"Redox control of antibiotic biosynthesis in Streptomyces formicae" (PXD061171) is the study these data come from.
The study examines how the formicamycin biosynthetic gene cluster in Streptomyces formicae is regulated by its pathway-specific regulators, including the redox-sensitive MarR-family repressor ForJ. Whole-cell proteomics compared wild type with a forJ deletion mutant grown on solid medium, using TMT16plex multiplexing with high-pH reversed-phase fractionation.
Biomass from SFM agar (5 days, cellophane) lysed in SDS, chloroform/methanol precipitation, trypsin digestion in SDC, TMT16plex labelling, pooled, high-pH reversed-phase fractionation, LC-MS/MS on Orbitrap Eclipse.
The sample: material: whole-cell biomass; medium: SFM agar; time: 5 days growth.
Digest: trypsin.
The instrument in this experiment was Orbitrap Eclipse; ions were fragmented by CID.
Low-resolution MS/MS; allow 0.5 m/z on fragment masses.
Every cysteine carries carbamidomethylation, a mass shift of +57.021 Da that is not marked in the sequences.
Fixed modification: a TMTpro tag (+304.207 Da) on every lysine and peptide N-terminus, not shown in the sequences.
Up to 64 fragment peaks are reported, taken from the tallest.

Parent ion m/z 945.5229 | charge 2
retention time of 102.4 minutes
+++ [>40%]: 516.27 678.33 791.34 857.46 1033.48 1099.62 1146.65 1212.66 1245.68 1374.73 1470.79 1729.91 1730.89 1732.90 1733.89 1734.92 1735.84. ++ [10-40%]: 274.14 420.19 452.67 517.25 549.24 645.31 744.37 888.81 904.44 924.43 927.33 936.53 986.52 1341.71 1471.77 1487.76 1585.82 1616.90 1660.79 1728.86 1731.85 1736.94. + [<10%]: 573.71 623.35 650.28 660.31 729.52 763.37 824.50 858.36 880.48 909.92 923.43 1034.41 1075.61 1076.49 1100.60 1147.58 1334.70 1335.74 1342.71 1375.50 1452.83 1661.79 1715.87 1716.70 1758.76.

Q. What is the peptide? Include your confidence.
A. DEEILELVELEVR - 99%

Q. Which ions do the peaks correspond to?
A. 274.14 (y2), 516.27 (y4), 645.31 (y5), 744.37 (y6), 857.46 (y7), 986.52 (y8), 1099.62 (y9), 1212.66 (y10), 1341.71 (y11), 1470.79 (y12), 420.19 (b1), 549.24 (b2), 678.33 (b3), 791.34 (b4), 904.44 (b5), 1033.48 (b6), 1146.65 (b7), 1245.68 (b8), 1374.73 (b9), 1487.76 (b10), 1616.90 (b11), 1715.87 (b12), 1452.83 (y12-H2O), 660.31 (b3-H2O), 650.28 (a3), 763.37 (a4), 936.53 (prec-H2O^2), 517.25 (y4 iso1), 858.36 (y7 iso1), 1034.41 (b6 iso1), 1100.60 (y9 iso1), 1147.58 (b7 iso1), 1342.71 (y11 iso1), 1471.77 (y12 iso1), 1716.70 (b12 iso1)

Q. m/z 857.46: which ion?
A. m/z 857.46 is identified as y7, representing the last 7 residues (LVELEVR), charge 1+.

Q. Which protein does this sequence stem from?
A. Elongation factor Tu (tuf, A0A291QDM5), residues 145 to 157.

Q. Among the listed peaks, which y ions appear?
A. y2, y4, y5, y6, y7, y8, y9, y10, y11 and y12.